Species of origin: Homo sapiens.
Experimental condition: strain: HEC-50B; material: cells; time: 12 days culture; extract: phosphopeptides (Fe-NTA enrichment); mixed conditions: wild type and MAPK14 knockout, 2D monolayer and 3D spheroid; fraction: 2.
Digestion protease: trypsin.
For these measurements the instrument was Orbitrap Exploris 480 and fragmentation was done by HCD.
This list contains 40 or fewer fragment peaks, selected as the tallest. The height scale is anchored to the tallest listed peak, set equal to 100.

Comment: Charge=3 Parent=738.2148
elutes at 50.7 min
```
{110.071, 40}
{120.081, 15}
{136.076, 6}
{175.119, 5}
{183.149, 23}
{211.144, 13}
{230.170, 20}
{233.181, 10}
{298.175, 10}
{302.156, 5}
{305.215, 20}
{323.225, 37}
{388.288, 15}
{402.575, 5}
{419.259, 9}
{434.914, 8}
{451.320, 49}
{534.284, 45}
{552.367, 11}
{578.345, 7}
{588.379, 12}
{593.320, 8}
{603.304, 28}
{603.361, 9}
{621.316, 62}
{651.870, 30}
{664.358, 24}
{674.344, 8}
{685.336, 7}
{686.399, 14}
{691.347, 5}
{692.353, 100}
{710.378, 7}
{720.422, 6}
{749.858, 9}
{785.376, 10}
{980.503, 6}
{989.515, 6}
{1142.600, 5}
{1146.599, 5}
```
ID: none found
Measured neutral mass: 2211.623 Da